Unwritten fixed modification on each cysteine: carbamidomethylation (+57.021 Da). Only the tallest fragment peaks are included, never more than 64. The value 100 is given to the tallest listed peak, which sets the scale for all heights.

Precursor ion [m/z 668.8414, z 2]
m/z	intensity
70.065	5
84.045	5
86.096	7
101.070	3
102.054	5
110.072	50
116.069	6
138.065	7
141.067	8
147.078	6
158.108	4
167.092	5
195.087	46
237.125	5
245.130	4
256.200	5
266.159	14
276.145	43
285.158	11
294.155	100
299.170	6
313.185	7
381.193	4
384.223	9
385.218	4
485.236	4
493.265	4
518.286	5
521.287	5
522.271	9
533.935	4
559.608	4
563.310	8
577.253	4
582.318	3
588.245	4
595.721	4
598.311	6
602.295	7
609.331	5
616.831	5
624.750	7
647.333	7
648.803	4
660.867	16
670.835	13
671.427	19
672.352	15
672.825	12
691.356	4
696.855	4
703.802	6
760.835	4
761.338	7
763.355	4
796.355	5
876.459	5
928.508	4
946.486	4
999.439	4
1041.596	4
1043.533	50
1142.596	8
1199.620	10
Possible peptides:
* HGVPLADETLER, probability 99%
Modified residues: none
Monoisotopic mass: 1335.6783 Da
Precursor error: -7.5 ppm
Bond coverage: 6 of 11
From protein: 3-isopropylmalate dehydrogenase (leuB, A0ABR6VE25)
Location: 51-62
Protein's organism: Pseudomonas taiwanensis
Order not fixed by the main ion series: L5-D7, T9-R12
Fragment annotation: immonium P 70.065; immonium E-H2O 84.045; immonium L/I 86.096; immonium E 102.054; immonium H 110.072; a2 167.092; b2 195.087; a3 266.159; b3-H2O 276.145; b3 294.155; y4 518.286; y9++ 522.271; y5 647.333; b7-H2O 672.352; y8 946.486; y9 1043.533; y10 1142.596; y11 1199.620

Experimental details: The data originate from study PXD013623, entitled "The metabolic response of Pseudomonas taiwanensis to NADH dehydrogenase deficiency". Sample: Pseudomonas taiwanensis. Experimental condition: strain: VLB120; material: cells. The peptides come from proteins digested with trypsin. Spectra from 6550 iFunnel Q-TOF LC/MS.